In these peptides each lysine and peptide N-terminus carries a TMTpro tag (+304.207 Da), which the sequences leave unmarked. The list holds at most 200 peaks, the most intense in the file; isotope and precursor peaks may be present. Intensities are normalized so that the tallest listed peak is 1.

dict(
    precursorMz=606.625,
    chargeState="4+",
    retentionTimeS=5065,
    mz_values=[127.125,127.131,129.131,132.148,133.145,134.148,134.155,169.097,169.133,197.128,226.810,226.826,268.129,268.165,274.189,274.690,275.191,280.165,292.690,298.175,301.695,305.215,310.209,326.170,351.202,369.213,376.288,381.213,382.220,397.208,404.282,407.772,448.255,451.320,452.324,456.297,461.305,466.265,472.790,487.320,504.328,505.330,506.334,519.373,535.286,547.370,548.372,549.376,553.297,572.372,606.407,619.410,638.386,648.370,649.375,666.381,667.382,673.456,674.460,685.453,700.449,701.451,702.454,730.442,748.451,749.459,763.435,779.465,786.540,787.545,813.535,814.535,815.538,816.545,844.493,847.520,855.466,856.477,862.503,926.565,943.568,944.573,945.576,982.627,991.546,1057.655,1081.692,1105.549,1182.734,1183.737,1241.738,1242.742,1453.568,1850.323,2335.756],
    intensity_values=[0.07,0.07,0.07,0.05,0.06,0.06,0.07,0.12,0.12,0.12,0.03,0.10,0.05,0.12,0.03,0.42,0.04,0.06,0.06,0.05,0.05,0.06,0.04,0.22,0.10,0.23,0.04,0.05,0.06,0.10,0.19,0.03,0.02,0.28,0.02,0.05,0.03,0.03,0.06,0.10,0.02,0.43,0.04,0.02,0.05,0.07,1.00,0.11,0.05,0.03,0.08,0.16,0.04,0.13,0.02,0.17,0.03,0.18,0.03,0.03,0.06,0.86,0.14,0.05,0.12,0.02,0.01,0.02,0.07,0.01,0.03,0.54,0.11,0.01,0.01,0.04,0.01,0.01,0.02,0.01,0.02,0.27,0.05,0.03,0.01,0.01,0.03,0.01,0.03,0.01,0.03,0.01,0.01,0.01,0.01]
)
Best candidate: VTPVIPAVTPSIPVEAPK, very strong, 99%
Monoisotopic mass: 2422.4696 Da | Intensity explained: 83% | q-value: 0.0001 | Protein match: Hypothetical abductin-like protein (Bd0834, Q6MPL5) | Order not shown by the fragments: P3-V4, P6-A7, P10-S11
Interpreted peaks:
ion	m/z
y1	451.320
y2	548.372
y2++	274.690
y3	619.410
y3++	310.209
y4	748.451
y5	847.520
y6	944.573
y6++	472.790
y7	1057.655
y9	1241.738
b1	404.282
b2	505.330
b4	701.451
b5	814.535
b7	982.627
b8	1081.692
b9	1182.734
y3-NH3++	301.695
y4-H2O	730.442
y6-H2O	926.565
b2-H2O	487.320
a1	376.288
a4	673.456
a5	786.540
int. PA	169.097
int. PV-CO	169.133
int. PV	197.128
int. PAV	268.165
int. TPV-H2O	280.165
int. TPV	298.175
int. PVE	326.170
int. PAVT	369.213
int. PVEA	397.208
int. PAVTP	466.265
int. PAVTPS	553.297
whole tag	305.215
reporter ion	127.125
reporter ion	127.131
reporter ion	129.131
reporter ion	132.148
reporter ion	133.145
reporter ion	134.148
reporter ion	134.155
y2++ isotope	275.191
y1 isotope	452.324
b2 isotope	506.334
y2 isotope	549.376
a4 isotope	674.460
b4 isotope	702.454
y4 isotope	749.459
a5 isotope	787.545
b5 isotope	815.538
b5 2nd isotope	816.545
y6 isotope	945.576
b9 isotope	1183.737
y9 isotope	1242.742

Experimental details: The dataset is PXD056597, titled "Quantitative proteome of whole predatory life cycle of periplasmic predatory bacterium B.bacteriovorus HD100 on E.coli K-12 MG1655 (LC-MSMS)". Species: Bdellovibrio bacteriovorus HD100. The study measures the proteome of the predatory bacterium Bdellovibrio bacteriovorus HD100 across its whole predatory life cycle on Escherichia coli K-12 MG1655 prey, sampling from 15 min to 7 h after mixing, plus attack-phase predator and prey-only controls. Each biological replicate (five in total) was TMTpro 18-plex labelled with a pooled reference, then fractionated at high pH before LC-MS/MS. Sample details: strain: HD100 and K-12 MG1655; material: cell pellet; genotype: wild type; medium: Ca/HEPES buffer. The proteins underwent trypsin digestion. Spectra from Orbitrap Fusion Lumos.